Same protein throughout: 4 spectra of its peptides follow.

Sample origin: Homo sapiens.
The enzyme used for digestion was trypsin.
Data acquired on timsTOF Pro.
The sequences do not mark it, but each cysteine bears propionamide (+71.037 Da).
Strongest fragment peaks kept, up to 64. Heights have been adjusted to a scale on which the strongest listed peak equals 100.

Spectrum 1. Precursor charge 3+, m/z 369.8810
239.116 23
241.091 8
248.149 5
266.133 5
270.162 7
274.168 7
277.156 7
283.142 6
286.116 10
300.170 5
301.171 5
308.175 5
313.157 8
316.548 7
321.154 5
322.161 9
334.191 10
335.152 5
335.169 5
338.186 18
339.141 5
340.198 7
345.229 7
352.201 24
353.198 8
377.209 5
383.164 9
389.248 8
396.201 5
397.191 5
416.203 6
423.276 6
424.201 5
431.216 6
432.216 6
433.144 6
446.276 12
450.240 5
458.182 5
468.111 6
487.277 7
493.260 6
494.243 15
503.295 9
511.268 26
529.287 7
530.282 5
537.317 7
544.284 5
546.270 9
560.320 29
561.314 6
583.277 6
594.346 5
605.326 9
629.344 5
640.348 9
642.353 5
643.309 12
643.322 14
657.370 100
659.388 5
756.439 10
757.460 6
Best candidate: ITHVPGGGNKK (99%)
Fragment ions: internal GGGN at 286.116 | internal GNK at 300.170 | b3-H2O at 334.191 | internal THV at 338.186 | b3 at 352.201 | y3 at 389.248 | y4 at 446.276 | y5 at 503.295 | internal PGGGNK at 511.268 | y6 at 560.320 | y7-NH3 at 640.348 | y7 at 657.370 | y8 at 756.439

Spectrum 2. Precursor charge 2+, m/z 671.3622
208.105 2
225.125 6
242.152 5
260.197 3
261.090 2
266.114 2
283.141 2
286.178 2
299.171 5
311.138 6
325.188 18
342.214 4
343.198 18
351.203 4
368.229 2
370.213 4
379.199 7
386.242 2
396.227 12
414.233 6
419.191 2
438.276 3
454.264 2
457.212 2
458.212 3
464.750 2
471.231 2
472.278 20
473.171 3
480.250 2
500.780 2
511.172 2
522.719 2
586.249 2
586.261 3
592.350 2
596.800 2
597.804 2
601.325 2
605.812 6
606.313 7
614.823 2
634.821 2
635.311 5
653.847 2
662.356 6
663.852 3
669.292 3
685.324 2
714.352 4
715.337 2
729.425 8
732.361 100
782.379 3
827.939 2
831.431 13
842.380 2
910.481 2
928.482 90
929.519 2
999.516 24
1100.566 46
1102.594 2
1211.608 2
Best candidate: LQTAPVPM[+31.9898]PDLK (90%)
Fragment ions: b2-NH3 at 225.125 | b2 at 242.152 | y2 at 260.197 | internal PM[+31.9898] at 261.090 | b3-H2O at 325.188 | b3 at 343.198 | a4 at 386.242 | b4-H2O at 396.227 | b4 at 414.233 | y4-H2O at 454.264 | internal PVPM[+31.9898] at 457.212 | y8(2+) at 464.750 | y4 at 472.278 | internal PM[+31.9898]PD at 473.171 | b6-H2O at 592.350 | y11-H2O(2+) at 605.812 | y11-H2O(2+) isotope at 606.313 | y11(2+) at 614.823 | y5 at 635.311 | p-H2O(2+) at 662.356 | internal PVPM[+31.9898]PD at 669.292 | y6-H2O at 714.352 | y6-NH3 at 715.337 | y6 at 732.361 | y7 at 831.431 | y8-H2O at 910.481 | y8 at 928.482 | y9 at 999.516 | y10 at 1100.566 | y11-NH3 at 1211.608

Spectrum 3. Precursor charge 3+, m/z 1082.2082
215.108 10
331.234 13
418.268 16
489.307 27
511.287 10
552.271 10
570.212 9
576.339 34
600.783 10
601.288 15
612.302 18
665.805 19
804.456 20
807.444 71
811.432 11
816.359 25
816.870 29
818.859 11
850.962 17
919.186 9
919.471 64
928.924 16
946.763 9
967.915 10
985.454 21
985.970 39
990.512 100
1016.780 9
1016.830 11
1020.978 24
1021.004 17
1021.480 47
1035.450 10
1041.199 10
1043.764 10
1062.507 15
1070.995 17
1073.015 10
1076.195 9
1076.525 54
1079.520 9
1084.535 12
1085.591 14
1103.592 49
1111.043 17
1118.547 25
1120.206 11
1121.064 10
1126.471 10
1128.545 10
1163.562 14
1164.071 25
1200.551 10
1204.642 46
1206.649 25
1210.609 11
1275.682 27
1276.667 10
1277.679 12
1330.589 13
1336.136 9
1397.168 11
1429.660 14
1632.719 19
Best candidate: HLSN[+0.9840]VSSTGSIDMVDSPQLATLADEVSASLAK (85%)
Fragment ions: y3 at 331.234 | y4 at 418.268 | y5 at 489.307 | internal PQLAT at 511.287 | b5 at 552.271 | y6 at 576.339 | b13(2+) at 665.805 | y8 at 804.456 | y16(2+) at 807.444 | b16(2+) at 816.359 | y17(2+) at 850.962 | y9 at 919.471 | b18(2+) at 928.924 | b19(2+) at 985.454 | y10 at 990.512 | b20(2+) at 1020.978 | b20(2+) isotope at 1021.480 | b21-H2O(2+) at 1062.507 | p-H2O(3+) at 1076.195 | p-NH3(3+) at 1076.525 | b11 at 1084.535 | y11-H2O at 1085.591 | y11 at 1103.592 | b23(2+) at 1163.562 | b23(2+) isotope at 1164.071 | y12 at 1204.642 | y13 at 1275.682 | b13 at 1330.589 | b14 at 1429.660

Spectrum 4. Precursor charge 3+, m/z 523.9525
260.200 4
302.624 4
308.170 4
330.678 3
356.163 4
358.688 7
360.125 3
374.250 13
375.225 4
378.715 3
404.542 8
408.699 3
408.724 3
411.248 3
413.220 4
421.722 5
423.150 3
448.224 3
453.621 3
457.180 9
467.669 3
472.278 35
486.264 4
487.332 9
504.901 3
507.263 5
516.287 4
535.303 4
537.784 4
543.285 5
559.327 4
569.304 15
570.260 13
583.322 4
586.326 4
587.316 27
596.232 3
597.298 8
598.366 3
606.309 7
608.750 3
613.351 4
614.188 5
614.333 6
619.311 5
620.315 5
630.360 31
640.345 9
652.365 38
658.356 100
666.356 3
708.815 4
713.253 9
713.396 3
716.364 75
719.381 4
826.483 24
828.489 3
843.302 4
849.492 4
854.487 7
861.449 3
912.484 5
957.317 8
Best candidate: SRLQ[+0.9840]TAPVPM[+15.9949]PDLK (95%)
Fragment ions: y2 at 260.200 | y6(2+) at 358.688 | internal M[+15.9949]PD at 360.125 | y3 at 375.225 | y4 at 472.278 | b4 at 486.264 | b5-H2O at 569.304 | internal PM[+15.9949]PDL at 570.260 | b5 at 587.316 | y5 at 619.311 | a6 at 630.360 | b6-H2O at 640.345 | y6-CH4SO at 652.365 | b6 at 658.356 | y6 at 716.364 | a8 at 826.483 | b8 at 854.487 | y8 at 912.484

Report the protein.
Microtubule-associated protein tau (MAPT, P10636).

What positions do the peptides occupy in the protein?
SRLQTAPVPMPDLK (558-571), LQTAPVPMPDLK (560-571), ITHVPGGGNKK (677-687), HLSNVSSTGSIDMVDSPQLATLADEVSASLAK (724-755).

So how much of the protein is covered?
Covered: 57 of 758 residues = 8%.